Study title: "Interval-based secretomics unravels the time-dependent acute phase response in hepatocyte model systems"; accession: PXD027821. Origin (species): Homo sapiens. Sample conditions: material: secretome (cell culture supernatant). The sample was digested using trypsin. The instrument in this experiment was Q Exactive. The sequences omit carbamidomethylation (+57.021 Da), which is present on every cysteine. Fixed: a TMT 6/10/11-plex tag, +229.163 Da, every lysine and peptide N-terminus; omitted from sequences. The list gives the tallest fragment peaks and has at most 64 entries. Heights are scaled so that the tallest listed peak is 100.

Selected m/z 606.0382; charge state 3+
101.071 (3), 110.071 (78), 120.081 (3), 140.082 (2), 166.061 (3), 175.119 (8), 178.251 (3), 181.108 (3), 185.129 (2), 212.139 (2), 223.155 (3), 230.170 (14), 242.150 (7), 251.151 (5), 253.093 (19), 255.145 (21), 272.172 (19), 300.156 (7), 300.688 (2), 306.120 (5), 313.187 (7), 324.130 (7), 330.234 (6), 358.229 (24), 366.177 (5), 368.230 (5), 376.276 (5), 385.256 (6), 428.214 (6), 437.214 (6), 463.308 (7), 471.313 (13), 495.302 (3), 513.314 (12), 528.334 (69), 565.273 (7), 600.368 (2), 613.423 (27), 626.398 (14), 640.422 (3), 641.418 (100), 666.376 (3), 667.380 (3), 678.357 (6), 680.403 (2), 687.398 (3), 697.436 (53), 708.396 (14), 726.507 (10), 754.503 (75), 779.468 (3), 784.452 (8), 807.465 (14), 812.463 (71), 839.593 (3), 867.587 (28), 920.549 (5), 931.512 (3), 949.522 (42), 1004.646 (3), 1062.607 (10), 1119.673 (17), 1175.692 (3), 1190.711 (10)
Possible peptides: {"QLGLLLHDAIQIPR": "near certain"}
PTMs: only the fixed ones
Chemical formula: C80[13C]4H143N22[15N]O21
Matched intensity: 89%
Cleavages seen: 13 of 13
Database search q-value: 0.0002
Source protein: Utrophin (UTRN, P46939)
Residues: 2990-3003
Protein's organism: Homo sapiens
Stretches of unproven order: none
Marked peaks:
101.071 3 immonium Q
110.071 78 immonium H
120.081 3 ?
140.082 2 ?
166.061 3 ?
175.119 8 y(1)
178.251 3 ?
181.108 3 ?
185.129 2 internal AI
212.139 2 ?
223.155 3 internal LH-CO
230.170 14 whole tag
242.150 7 internal IQ
251.151 5 internal LH
253.093 19 internal HD
255.145 21 y(2)-NH3
272.172 19 y(2)
300.156 7 internal DAI
300.688 2 ?
306.120 5 ?
313.187 7 internal AIQ
324.130 7 internal HDA
330.234 6 a(1)
358.229 24 b(1)
366.177 5 internal LHD
368.230 5 y(3)-NH3
376.276 5 ?
385.256 6 y(3)
428.214 6 internal DAIQ
437.214 6 internal LHDA
463.308 7 ?
471.313 13 b(2)
495.302 3 y(4)-H2O
513.314 12 y(4)
528.334 69 b(3)
565.273 7 ?
600.368 2 precursor-NH3^3
613.423 27 a(4)
626.398 14 y(5)
640.422 3 ?
641.418 100 b(4)
666.376 3 ?
667.380 3 ?
678.357 6 ?
680.403 2 y(6)-NH3
687.398 3 ?
697.436 53 y(6)
708.396 14 ?
726.507 10 a(5)
754.503 75 b(5)
779.468 3 ?
784.452 8 ?
807.465 14 ?
812.463 71 y(7)
839.593 3 a(6)
867.587 28 b(6)
920.549 5 ?
931.512 3 y(8)-H2O
949.522 42 y(8)
1004.646 3 b(7)
1062.607 10 y(9)
1119.673 17 b(8)
1175.692 3 y(10)
1190.711 10 b(9)